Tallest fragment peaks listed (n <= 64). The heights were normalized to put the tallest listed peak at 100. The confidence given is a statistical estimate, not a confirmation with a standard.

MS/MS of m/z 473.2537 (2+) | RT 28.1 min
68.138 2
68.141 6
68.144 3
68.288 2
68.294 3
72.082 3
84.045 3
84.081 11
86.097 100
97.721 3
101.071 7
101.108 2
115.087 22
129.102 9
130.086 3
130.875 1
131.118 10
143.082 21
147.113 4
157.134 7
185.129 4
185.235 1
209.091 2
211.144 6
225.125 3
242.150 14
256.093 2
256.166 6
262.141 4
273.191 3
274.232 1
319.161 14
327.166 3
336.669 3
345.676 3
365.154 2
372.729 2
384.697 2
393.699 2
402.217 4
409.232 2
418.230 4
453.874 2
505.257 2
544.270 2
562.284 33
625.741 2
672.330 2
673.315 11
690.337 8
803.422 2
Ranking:
1. AALQGSVGDK - 99%
Mods: none; Molecular formula: C39H68N12O15; Monoisotopic mass: 944.4927 Da; Mass error: +0.1 ppm; Explained intensity: 83%; Taxon: Chlamydomonas reinhardtii; Measured neutral mass: 944.493 Da; Order not fixed by the main ion series: none
Labelled peaks:
immonium L/I 86.097
y6 562.284
a2 115.087
b2 143.082
int LQ 242.150
y3 319.161
immonium K-NH3 84.081
y7-NH3 673.315
y1-H2O 129.102
y7 690.337
immonium Q 101.071
int AL-CO 157.134
b3 256.166
int AL 185.129
y8++ 402.217
y1 147.113
y2 262.141
y4 418.230
y7-H2O++ 336.669
y7++ 345.676
immonium V 72.082
y1-NH3 130.086
immonium Q-NH3 84.045
y5 505.257
y7-H2O 672.330
y8 803.422
immonium K 101.108
y6-H2O 544.270

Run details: The biological source of the sample is Chlamydomonas reinhardtii. Digestion of the proteins employed trypsin. The measurements were made on Q Exactive.